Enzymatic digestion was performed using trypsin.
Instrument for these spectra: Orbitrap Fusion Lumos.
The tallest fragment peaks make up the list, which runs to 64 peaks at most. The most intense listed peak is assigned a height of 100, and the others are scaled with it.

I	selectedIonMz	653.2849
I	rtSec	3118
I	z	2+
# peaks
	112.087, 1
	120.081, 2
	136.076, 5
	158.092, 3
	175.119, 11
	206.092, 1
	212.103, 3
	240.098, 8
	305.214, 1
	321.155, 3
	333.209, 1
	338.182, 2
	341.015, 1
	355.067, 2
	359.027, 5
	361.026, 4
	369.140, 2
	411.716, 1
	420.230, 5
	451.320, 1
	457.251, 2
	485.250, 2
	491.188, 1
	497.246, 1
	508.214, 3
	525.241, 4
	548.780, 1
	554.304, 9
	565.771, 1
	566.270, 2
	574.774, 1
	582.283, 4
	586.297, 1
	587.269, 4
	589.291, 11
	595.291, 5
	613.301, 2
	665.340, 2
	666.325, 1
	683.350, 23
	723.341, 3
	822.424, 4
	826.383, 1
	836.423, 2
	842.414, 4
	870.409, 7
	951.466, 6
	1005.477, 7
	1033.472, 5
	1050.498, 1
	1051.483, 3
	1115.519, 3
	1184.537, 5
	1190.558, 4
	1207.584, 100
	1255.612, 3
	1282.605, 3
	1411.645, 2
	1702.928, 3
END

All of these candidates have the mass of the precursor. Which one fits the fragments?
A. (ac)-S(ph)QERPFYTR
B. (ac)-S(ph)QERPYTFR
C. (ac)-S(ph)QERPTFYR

It is C, (ac)-S(ph)QERPTFYR.

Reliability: 0.99
Assignments:
m/z 112.09: R-NH3 immonium
m/z 120.08: F immonium
m/z 136.08: Y immonium
m/z 158.09: y_1-NH3
m/z 175.12: y_1
m/z 240.10: b_2-H3PO4
m/z 321.16: y_2-NH3
m/z 338.18: y_2
m/z 369.14: b_3-H3PO4
m/z 411.72: y_6-NH3^2
m/z 420.23: y_6^2
m/z 485.25: y_3
m/z 525.24: b_4-H3PO4
m/z 548.78: y_8^2
m/z 586.30: y_4
m/z 665.34: y_5-H2O
m/z 666.33: y_5-NH3
m/z 683.35: y_5
m/z 723.34: b_6-H3PO4
m/z 822.42: y_6-NH3
m/z 870.41: b_7-H3PO4
m/z 951.47: y_7-NH3
m/z 1033.47: b_8-H3PO4